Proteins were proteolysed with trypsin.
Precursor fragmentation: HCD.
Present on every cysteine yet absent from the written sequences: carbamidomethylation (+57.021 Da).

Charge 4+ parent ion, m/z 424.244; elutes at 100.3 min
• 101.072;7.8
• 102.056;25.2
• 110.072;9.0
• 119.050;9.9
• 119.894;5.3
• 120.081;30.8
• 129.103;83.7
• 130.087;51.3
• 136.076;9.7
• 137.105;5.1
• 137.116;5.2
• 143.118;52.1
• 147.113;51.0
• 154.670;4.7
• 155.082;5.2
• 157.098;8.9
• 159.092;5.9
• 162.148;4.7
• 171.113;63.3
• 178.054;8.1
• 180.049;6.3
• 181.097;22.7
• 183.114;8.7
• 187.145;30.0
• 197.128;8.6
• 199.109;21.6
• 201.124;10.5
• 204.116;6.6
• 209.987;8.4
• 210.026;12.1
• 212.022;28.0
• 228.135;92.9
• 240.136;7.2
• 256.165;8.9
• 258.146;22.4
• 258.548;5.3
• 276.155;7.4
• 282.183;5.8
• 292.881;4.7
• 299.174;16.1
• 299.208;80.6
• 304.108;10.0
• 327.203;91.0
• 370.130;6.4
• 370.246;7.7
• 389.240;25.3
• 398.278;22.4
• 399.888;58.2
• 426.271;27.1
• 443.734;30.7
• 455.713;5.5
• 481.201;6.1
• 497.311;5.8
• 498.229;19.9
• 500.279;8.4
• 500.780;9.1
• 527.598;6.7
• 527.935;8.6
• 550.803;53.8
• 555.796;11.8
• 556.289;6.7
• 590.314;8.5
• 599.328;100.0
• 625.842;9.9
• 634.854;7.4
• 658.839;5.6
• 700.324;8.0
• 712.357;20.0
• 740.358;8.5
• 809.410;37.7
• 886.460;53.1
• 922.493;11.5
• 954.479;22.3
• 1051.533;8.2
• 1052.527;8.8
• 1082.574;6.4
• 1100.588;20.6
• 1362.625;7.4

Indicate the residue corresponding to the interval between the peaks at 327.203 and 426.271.
The gap comes to 99.068. The residue that fits is valine (V), residue mass 99.068.

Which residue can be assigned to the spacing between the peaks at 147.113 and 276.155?
Gap of 129.042 observed, consistent with residue mass 129.043 for glutamate (E).

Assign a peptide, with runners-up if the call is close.
VAGVVAPTLPREDLEK (confident)

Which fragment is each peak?
102.056,imm E
129.103,y1-H2O+
130.087,y1-NH3+
143.118,a2+
147.113,y1+
157.098,internal-GV
171.113,b2+
181.097,internal-PT-H2O
199.109,internal-PT
228.135,b3+
256.165,internal-GVV
258.146,y2-H2O+
276.155,y2+
299.208,a4+
327.203,b4+
389.240,y3+
398.278,a5+
399.888,y10+++
426.271,b5+
443.734,y7++
497.311,b6+
498.229,internal-PRED
500.279,y8++
500.780,y8++ isotope
550.803,y9++
590.314,y10-H2O++
599.328,y10++
625.842,y11-H2O++
634.854,y11++
740.358,internal-PREDLE
886.460,y7+
1082.574,y9-H2O+
1100.588,y9+

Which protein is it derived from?
ATP-dependent DNA helicase Q1 (RECQL, P46063), residues 529 to 544.

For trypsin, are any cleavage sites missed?
Cleavage did not occur after R11; the total is 1.